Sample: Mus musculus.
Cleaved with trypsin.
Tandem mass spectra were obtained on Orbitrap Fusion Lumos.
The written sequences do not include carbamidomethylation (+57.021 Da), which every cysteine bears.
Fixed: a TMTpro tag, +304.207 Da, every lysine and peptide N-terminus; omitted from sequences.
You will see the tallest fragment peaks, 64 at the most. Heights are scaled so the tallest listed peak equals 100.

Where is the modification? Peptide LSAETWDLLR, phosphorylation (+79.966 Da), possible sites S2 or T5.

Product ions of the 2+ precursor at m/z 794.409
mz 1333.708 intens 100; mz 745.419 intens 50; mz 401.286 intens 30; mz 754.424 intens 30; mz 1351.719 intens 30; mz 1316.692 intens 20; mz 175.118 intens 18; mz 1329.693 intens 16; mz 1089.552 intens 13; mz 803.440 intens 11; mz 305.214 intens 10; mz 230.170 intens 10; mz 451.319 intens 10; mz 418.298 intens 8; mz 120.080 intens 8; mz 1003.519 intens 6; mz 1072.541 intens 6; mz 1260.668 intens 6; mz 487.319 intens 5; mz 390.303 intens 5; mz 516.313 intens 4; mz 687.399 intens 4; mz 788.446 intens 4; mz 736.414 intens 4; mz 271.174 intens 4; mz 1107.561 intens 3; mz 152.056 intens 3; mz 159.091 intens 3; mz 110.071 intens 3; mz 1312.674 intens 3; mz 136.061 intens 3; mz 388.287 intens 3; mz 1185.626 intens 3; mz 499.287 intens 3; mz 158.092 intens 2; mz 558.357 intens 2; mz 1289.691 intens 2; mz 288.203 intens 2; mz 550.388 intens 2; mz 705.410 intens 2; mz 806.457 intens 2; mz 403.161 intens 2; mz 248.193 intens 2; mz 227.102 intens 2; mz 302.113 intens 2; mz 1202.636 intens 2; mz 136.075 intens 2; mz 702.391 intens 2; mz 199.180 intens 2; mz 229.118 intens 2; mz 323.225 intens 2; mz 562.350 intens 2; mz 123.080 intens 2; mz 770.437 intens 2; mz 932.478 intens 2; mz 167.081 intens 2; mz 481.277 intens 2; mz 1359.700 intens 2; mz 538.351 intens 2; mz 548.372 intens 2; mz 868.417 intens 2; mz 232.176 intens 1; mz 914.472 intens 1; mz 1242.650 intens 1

The modification resides on S2; written in full, LS(ph)AETWDLLR. There is a fit between y6 at 803.440, y7 at 932.478 and y8 at 1003.519 and S2, and none between y6 at 803.440, y7 at 932.478 and y8 at 1003.519 and T5.

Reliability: 99%
Interpreted peaks: {"y1-17": 158.092, "immonium W": 159.091, "y1": 175.118, "y2-17": 271.174, "y2": 288.203, "whole tag": 305.214, "a1": 390.303, "y3": 401.286, "internal TWD": 403.161, "b1": 418.298, "b2-98": 487.319, "y4-17": 499.287, "y4": 516.313, "b3-98": 558.357, "b4-98": 687.399, "y5": 702.391, "p-98^2": 745.419, "b5-98": 788.446, "y6": 803.440, "b5-18": 868.417, "y7-18": 914.472, "y7": 932.478, "y8": 1003.519, "y9-98": 1072.541, "b7-98": 1089.552, "b8-98": 1202.636}